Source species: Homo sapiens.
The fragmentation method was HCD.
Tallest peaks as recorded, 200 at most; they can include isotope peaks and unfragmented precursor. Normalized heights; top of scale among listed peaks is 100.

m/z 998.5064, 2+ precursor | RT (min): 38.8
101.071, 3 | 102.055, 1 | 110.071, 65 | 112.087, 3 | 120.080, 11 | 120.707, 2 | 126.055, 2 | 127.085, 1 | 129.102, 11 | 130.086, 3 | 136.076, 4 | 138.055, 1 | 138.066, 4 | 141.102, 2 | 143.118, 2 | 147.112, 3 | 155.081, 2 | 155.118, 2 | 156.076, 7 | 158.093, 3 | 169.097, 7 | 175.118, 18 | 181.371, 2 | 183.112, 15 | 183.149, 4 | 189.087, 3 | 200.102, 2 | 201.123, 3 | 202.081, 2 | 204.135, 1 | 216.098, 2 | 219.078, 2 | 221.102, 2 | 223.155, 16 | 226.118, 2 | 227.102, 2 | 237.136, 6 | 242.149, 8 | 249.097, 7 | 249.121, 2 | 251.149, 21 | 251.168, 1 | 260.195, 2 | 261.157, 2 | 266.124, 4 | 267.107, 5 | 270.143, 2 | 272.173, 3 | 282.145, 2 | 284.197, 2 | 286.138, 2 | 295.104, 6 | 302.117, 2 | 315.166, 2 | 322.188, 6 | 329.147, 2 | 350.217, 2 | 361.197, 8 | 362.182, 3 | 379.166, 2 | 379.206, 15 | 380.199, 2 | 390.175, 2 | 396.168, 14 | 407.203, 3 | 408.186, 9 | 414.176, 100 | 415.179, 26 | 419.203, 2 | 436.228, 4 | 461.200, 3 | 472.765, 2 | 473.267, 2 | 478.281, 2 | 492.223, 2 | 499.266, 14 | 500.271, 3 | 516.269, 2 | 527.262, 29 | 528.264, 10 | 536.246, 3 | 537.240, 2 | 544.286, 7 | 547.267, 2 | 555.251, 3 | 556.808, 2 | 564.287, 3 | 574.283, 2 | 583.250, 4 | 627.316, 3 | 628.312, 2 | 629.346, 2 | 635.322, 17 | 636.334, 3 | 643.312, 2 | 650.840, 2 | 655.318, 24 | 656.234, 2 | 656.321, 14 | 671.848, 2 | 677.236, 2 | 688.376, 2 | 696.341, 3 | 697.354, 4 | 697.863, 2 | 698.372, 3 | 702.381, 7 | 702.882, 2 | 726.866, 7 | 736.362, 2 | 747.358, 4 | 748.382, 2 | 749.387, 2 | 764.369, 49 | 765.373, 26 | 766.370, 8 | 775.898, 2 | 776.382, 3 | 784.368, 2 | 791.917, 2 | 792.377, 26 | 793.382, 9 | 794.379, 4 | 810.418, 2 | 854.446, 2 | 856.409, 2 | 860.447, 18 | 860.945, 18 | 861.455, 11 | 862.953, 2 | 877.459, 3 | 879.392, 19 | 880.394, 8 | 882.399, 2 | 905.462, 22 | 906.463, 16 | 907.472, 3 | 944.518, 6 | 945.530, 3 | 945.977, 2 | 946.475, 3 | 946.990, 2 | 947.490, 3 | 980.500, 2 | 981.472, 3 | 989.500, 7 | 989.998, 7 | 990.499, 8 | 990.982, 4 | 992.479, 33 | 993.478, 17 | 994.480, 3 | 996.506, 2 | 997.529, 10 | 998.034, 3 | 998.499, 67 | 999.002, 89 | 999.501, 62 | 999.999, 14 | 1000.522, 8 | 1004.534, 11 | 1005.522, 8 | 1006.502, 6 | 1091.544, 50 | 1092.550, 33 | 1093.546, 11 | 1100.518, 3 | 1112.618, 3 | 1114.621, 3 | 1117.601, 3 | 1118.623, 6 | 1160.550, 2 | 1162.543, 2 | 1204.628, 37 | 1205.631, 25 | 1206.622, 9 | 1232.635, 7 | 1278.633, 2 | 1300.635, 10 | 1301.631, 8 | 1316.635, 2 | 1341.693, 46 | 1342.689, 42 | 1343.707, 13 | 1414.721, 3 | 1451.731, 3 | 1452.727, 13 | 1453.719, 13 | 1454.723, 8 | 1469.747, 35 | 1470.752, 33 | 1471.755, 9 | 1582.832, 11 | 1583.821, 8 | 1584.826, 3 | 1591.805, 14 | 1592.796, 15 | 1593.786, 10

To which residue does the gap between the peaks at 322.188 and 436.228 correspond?
The residue matching the gap of 114.040 is asparagine (N), residue mass 114.043.

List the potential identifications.
* FEHIQHIVIDEAQNFR - near certain, 99%

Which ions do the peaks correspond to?
101.071	immonium Q
102.055	immonium E
110.071	immonium H
112.087	immonium R-NH3
120.080	immonium F
158.093	y1-NH3
175.118	y1
200.102	int. AQ
223.155	int. HI-CO
242.149	int. IQ
249.097	int. EH-H2O
249.121	a2
251.149	int. HI
266.124	int. QH
267.107	int. EH
322.188	y2
329.147	int. EAQ
350.217	int. HIV
379.206	int. HIQ
390.175	int. QNF
396.168	b3-H2O
414.176	b3
415.179	b3 M+1
419.203	y3-NH3
436.228	y3
499.266	a4
500.271	a4 M+1
516.269	int. HIQH
527.262	b4
528.264	b4 M+1
547.267	y4-NH3
564.287	y4
635.322	y5
655.318	b5
656.321	b5 M+1
726.866	y12-NH3²⁺
764.369	y6
765.373	y6 M+1
766.370	y6 M+2
791.917	y13²⁺
792.377	b6
793.382	b6 M+1
794.379	b6 M+2
860.447	y14²⁺
860.945	y14²⁺ M+1
879.392	y7
880.394	y7 M+1
905.462	b7
906.463	b7 M+1
907.472	b7 M+2
989.500	precursor-H2O²⁺
989.998	precursor-H2O²⁺ M+1
990.499	precursor-H2O²⁺ M+2
992.479	y8
993.478	y8 M+1
994.480	y8 M+2
998.499	precursor²⁺
999.002	precursor²⁺ M+1
999.501	precursor²⁺ M+2
999.999	precursor²⁺ M+3
1004.534	b8
1091.544	y9
1092.550	y9 M+1
1093.546	y9 M+2
1204.628	y10
1205.631	y10 M+1
1232.635	b10
1341.693	y11
1342.689	y11 M+1
1414.721	b12-H2O
1451.731	y12-H2O
1452.727	y12-NH3
1453.719	y12-NH3 M+1
1454.723	y12-NH3 M+2
1469.747	y12
1470.752	y12 M+1
1471.755	y12 M+2
1582.832	y13

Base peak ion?
The signal at m/z 414.176 is annotated b3: the first 3 residues (FEH), charge 1+.

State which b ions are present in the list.
b3, b4, b5, b6, b7, b8 and b10.

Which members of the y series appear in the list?
y1, y2, y3, y4, y5, y6, y7, y8, y9, y10, y11, y12, y13 and y14.